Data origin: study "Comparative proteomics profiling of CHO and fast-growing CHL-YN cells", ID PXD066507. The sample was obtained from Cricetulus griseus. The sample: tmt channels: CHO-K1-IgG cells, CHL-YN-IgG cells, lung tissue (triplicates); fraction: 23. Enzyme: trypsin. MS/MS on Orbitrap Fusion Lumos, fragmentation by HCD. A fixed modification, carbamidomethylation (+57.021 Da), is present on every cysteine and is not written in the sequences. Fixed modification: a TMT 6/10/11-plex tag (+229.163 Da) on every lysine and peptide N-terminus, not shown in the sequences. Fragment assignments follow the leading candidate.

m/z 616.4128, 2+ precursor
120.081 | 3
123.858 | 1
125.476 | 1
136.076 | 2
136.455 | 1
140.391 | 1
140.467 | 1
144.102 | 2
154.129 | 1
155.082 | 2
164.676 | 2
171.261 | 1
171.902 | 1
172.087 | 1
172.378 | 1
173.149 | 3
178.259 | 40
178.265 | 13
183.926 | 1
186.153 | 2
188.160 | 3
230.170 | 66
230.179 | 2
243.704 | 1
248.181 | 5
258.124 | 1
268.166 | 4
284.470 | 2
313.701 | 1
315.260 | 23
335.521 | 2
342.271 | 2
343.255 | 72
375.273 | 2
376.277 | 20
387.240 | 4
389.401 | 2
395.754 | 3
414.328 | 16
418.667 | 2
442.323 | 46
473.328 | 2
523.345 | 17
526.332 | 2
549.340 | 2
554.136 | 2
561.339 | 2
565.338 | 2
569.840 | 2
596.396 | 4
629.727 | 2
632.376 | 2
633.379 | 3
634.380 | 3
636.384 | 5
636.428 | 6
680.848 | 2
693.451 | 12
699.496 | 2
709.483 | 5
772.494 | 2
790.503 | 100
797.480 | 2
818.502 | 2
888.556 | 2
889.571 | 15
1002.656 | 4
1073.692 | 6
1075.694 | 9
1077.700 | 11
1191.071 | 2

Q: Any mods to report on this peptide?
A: Modifications to report: none.

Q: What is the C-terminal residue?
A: Lysine, written K.

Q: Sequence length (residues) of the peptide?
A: 7 amino acid residues.

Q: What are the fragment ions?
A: [(120.081, "imm F"), (155.082, "internal PG"), (230.170, "intact tag"), (268.166, "internal PGL"), (315.260, "a1"), (343.255, "b1"), (376.277, "y1"), (387.240, "y5-NH3 2+"), (395.754, "y5 2+"), (414.328, "a2"), (442.323, "b2"), (523.345, "y2"), (596.396, "b4"), (636.428, "y3"), (693.451, "y4"), (709.483, "b5"), (790.503, "y5"), (889.571, "y6")]

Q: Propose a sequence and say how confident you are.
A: LVPGLFK - very high, 99%

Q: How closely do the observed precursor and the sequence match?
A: m/z calculated: 616.4126. Resulting error: +0.4 ppm.

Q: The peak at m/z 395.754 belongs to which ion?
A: The peak at m/z 395.754 comes from y5 2+, that is, the last 5 residues (PGLFK), charge 2+.

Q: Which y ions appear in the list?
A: y1, y2, y3, y4, y5 and y6.